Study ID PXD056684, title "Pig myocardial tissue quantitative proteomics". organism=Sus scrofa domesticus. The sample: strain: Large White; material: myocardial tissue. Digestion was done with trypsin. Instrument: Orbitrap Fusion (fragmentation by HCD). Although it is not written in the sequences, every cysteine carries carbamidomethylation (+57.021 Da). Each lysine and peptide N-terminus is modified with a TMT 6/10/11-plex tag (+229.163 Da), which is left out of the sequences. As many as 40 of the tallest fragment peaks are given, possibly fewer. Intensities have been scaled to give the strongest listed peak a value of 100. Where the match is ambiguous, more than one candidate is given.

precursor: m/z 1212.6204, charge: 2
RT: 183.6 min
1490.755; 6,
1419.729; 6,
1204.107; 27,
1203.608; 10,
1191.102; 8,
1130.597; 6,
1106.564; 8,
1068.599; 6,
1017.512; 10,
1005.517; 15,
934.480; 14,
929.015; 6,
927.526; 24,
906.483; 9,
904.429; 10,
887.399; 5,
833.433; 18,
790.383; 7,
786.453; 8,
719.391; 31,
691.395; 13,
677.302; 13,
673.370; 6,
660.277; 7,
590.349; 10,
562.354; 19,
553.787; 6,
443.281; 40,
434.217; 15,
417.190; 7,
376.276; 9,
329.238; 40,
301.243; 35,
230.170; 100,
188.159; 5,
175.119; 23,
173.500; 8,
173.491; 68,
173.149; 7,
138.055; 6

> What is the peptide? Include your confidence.
VNFENTATSTILNINECVR
How sure: 99%

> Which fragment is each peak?
cleaved tag (230.170), b1 (329.238), b2 (443.281), a1 (301.243), b4 (719.391), prec-NH3^2 (1204.107), y1 (175.119), a3 (562.354), b5 (833.433), b7 (1005.517), y3 (434.217), b6 (934.480), a4 (691.395), y5 (677.302), y7 (904.429), y8 (1017.512), b3 (590.349), prec-H2O^2 (1203.608), a6 (906.483), b8 (1106.564), y5-NH3 (660.277), y3-NH3 (417.190), y6 (790.383), y13 (1490.755), y9 (1130.597), y12 (1419.729), y7-NH3 (887.399)